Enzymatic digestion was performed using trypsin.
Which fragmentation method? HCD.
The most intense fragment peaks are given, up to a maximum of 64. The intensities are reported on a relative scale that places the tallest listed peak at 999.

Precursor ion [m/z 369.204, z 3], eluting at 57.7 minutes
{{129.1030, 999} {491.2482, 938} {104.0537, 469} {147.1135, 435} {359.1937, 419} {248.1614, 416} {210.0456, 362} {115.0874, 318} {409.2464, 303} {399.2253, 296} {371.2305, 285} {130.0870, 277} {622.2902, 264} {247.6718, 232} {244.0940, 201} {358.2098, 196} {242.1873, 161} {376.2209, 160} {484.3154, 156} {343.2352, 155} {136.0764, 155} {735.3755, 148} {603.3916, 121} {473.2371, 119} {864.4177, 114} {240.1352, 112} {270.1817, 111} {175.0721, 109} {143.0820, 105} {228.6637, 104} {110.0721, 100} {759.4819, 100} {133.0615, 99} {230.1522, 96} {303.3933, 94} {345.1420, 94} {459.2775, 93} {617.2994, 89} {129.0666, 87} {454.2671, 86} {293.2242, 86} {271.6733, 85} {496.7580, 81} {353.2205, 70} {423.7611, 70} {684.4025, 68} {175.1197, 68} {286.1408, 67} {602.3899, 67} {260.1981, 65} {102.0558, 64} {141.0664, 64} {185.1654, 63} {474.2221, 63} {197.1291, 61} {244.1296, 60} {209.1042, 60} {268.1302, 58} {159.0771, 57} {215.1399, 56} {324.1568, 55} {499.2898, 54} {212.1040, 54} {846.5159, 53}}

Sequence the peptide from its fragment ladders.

A neutral mass of 1104.590 Da follows from the precursor at m/z 369.204 with charge 3+.

From a start of water plus a proton (19.018), the y ions read from the C-terminal end:
y1 147.1135: +128.0957 = K
y2 248.1614: +101.0479 = T
y3 376.2209: +128.0595 = Q
y4 491.2482: +115.0273 = D
y5 622.2902: +131.0420 = M
y6 735.3755: +113.0853 = L/I
y7 864.4177: +129.0422 = E
Last y ion to MH+: 241.18 = a gap, perhaps K + L/I

Series: b; read from: N-terminus; start: a proton (1.007):
b2 242.1873: +241.1800 = a gap, perhaps K + L/I
b3 371.2305: +129.0432 = E
b4 484.3154: +113.0849 = L/I

Together the steps give (241.1800 Da)ELMDQTK, with each open stretch written as its mass. L stands for leucine or isoleucine, which have the same mass.

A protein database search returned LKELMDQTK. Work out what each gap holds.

241.1800 Da is LK, whose residues add up to 241.179.
The peptide's calculated mass is 1104.585 Da.

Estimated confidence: 0.99
Annotation: 147.1135 -> y1, 248.1614 -> y2, 376.2209 -> y3, 491.2482 -> y4, 622.2902 -> y5, 735.3755 -> y6, 864.4177 -> y7, 496.7580 -> y8²⁺, 242.1873 -> b2, 371.2305 -> b3, 484.3154 -> b4, 129.1030 -> y1-H2O, 130.0870 -> y1-NH3, 230.1522 -> y2-H2O, 358.2098 -> y3-H2O, 359.1937 -> y3-NH3, 473.2371 -> y4-H2O, 474.2221 -> y4-NH3, 353.2205 -> b3-H2O, 343.2352 -> a3, 244.0940 -> int. DQ, 345.1420 -> int. DQT, 102.0558 -> imm E, 104.0537 -> imm M